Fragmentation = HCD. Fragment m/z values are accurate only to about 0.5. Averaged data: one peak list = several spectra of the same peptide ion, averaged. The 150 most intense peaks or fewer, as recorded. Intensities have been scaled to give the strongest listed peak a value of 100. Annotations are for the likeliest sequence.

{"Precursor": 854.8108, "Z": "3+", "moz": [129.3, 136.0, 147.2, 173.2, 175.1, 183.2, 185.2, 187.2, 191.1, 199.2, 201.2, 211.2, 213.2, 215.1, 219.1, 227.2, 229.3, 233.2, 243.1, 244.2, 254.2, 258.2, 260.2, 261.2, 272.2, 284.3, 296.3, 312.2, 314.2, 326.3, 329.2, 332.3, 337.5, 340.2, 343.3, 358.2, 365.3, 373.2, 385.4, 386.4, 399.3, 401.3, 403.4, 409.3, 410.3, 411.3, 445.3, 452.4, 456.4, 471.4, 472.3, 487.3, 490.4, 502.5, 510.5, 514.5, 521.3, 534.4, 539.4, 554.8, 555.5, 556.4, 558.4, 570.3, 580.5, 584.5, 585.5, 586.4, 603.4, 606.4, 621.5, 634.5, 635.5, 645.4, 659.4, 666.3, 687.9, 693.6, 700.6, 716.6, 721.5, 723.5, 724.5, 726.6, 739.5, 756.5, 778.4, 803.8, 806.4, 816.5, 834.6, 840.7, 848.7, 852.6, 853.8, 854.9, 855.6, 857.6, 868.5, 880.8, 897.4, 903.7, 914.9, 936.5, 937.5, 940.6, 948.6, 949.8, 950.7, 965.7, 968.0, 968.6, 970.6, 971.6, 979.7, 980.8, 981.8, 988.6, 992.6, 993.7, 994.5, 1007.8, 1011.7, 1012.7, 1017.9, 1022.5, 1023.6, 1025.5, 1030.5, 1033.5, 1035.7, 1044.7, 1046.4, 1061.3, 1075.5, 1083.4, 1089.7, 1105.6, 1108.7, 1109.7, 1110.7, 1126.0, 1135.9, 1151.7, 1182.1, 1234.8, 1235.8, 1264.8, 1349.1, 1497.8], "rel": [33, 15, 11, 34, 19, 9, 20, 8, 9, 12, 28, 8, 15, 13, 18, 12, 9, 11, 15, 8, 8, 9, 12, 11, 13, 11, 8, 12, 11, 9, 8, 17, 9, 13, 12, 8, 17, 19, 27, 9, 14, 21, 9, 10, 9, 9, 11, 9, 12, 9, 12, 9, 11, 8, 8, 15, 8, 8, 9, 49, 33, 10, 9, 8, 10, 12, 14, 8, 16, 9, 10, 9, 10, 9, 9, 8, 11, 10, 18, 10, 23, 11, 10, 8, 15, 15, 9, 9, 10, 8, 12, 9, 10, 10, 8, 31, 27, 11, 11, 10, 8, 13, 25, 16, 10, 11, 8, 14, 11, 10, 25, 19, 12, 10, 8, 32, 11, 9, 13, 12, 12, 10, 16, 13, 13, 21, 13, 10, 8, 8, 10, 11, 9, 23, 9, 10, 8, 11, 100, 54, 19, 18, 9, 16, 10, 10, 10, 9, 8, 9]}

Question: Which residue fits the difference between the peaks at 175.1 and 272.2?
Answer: Peak-to-peak difference 97.1; matches proline (P), residue mass 97.1.

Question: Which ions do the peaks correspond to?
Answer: y1 +R 175.1, y2 +P 272.2, y3 +L 385.4, y9 1011.7, y10 +P 1108.7, y10²⁺ 554.8, y19²⁺ 980.8, b2 +AF 219.1, b3 +L 332.3, b4 +A 403.4, b5 +S 490.4, b6 +L 603.4, b9 +PPA 868.5, b22²⁺ 1089.7, y5-NH3 570.3, b2-H2O 201.2, b5-H2O 472.3, b6-H2O 585.5, y6 or b7 700.6, y3+i 386.4, y10+i 1109.7

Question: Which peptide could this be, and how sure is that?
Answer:
#1 AFLASLPPAVSSLSLPPVDLSDLPR	0.99

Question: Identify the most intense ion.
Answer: The peak at m/z 1108.7 belongs to y10, i.e. the last 10 residues (PPVDLSDLPR), charge 1+.

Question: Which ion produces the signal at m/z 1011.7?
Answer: The peak at m/z 1011.7 is y9: the last 9 residues (PVDLSDLPR), charge 1+.

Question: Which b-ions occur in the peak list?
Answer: b2, b3, b4, b5, b6, b9 and b22.